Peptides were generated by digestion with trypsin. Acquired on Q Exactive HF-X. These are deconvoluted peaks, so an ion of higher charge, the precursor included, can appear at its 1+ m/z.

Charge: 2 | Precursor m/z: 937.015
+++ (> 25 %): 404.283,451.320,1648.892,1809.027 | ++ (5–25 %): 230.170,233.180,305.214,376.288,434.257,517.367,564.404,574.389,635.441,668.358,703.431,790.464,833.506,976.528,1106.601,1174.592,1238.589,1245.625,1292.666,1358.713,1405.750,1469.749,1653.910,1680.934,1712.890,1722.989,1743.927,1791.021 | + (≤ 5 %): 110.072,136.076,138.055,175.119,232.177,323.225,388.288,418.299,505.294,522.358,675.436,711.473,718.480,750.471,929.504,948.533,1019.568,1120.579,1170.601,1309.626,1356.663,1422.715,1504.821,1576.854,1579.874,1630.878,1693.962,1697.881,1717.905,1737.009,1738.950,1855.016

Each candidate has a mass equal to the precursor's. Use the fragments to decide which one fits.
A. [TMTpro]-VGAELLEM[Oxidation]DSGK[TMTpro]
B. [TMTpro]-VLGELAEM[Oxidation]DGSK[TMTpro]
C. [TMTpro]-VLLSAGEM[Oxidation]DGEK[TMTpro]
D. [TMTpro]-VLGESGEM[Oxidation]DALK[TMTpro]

The answer is D, [TMTpro]-VLGESGEM[Oxidation]DALK[TMTpro]. Ion types: b and y; matched: 4 for A, 9 for B, 6 for C and 16 for D.

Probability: 99%
Explained peaks:
305.21,intact tag
376.29,a1
404.28,b1
451.32,y1
517.37,b2
564.40,y2
574.39,b3
635.44,y3
675.44,a4
703.43,b4
750.47,y4
790.46,b5
833.51,y5-CH4SO
948.53,a7
976.53,b7
1019.57,y7-CH4SO
1106.60,y8-CH4SO
1170.60,y8
1174.59,b9-CH4SO
1238.59,b9
1245.63,b10-CH4SO
1292.67,y10-CH4SO
1309.63,b10
1356.66,y10
1358.71,b11-CH4SO
1405.75,y11-CH4SO
1422.72,b11
1469.75,y11